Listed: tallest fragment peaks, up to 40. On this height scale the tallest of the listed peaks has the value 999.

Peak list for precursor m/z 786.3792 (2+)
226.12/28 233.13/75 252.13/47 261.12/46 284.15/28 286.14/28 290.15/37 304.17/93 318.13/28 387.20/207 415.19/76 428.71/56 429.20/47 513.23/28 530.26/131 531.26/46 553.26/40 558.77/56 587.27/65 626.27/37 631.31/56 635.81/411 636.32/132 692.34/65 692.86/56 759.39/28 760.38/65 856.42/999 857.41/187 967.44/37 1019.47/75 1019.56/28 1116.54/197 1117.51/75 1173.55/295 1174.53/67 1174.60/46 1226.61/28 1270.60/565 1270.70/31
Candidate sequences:
- GMLPGPYPQTPEER, probability 0.99
Modifications: none | Chemical formula: C69H106N18O22S | Backbone bonds with an ion: 9 of 13 | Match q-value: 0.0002 | Observed mass: 1570.744 Da | Residues the ladder does not order: G1-M2, P8-Q9, P11-E12, E13-R14
Interpreted peaks: 226.12 is int(PQ), 233.13 is int(PY-CO), 261.12 is int(PY), 304.17 is y2+, 415.19 is y3-H2O+, 428.71 is y7++, 513.23 is y4-NH3+, 530.26 is y4+, 553.26 is int(PQTPE), 558.77 is y9++, 631.31 is y5+, 635.81 is y11++, 692.34 is y12++, 856.42 is y7+, 1019.47 is y8+, 1116.54 is y9+, 1173.55 is y10+, 1270.60 is y11+

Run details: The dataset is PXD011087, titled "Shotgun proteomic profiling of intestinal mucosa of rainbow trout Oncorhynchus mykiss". Species sampled: Oncorhynchus mykiss. Conditions of this sample: material: posterior intestinal mucosa; treatment: Yersinia ruckeri biotype 2 (A7959-11) bath exposure; time: 3 days post exposure; extract: FASP tryptic digest. Proteolysis: trypsin. Instrument of acquisition: TripleTOF 5600.